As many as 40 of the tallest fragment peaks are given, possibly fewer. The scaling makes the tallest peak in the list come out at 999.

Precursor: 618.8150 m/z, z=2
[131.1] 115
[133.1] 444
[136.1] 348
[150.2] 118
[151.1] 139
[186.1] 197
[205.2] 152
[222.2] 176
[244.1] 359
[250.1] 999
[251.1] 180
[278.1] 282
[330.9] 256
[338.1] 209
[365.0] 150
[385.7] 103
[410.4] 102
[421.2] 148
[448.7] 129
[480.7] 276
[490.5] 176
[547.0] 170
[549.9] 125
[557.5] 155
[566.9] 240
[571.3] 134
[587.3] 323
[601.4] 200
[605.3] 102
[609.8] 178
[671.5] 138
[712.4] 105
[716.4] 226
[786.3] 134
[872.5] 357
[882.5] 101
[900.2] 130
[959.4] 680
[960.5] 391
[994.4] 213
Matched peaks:
imm. Y	136.1
y2	244.1
a2	250.1
b2	278.1
b3	365.0
y5	557.5
prec-H2O^2	609.8
y8	872.5
y9	959.4
y9 13C	960.5
Sequence: NYSSDLGKQPK - 99%
PTMs: none
Formula: C53H85N15O19
Precursor mass error: +0.7 ppm
Matched intensity: 43%
Protein: Protein timeless homolog (TIMELESS, Q9UNS1)
Organism: Homo sapiens
Order not fixed by the main ion series: N1-Y2, S4-L6, G7-Q9, P10-K11

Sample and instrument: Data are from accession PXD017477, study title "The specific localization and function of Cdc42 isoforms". Source organism: Homo sapiens. The sample: strain: HEK; material: cell lysate; extract: GFP-Trap immunoprecipitation, on-bead trypsin/LysC digest; time: 2 days after transfection. Digestion enzyme: trypsin. The spectra come from Orbitrap Fusion, and fragmentation was by HCD. MS2 resolution: low (0.5 m/z tolerance).